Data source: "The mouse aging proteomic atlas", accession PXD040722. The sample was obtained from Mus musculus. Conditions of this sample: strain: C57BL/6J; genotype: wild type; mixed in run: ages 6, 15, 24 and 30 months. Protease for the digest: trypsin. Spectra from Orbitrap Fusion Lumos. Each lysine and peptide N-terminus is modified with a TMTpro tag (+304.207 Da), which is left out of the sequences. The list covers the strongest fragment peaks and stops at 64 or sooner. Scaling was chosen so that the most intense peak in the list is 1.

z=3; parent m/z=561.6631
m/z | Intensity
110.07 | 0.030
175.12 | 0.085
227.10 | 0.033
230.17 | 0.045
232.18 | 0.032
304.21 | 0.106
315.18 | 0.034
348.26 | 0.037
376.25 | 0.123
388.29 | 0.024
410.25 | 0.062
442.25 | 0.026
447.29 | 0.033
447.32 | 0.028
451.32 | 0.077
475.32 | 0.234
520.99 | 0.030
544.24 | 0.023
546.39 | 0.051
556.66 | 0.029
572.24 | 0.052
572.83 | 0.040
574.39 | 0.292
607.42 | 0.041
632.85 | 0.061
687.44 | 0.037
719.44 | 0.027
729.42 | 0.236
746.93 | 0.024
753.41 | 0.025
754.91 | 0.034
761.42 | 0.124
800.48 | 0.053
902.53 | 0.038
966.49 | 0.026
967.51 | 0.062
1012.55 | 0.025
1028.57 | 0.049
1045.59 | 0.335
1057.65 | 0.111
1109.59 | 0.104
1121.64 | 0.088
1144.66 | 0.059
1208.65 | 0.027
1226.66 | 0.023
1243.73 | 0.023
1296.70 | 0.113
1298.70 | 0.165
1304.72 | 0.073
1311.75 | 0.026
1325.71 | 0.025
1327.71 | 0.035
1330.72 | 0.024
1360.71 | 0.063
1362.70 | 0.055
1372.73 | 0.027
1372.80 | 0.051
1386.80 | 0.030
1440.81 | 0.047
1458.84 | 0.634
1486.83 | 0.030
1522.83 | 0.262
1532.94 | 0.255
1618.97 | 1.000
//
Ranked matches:
1. AVVPEM(ox)EKR | 99%
Mods: oxidation on M6
Chemical formula: C61[13C]14H129N15[15N]4O21S
Theoretical neutral mass: 1681.9682 Da
Intensity explained: 29%
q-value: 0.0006
Protein match: Dehydrogenase/reductase SDR family member 4 (Dhrs4, Q99LB2)
Measured neutral mass: 1681.967 Da
Identified fragments: y1 175.12 | y2++ 304.21 | a1 348.26 | b1 376.25 | y4-CH4SO++ 410.25 | y4++ 442.25 | a2 447.32 | b2 475.32 | a3 546.39 | b3 574.39 | y2 607.42 | y3-NH3 719.44 | b5 800.48 | y5 1012.55 | y6-CH4SO 1045.59 | y6 1109.59 | y7-CH4SO 1144.66 | y7 1208.65 | y8-CH4SO 1243.73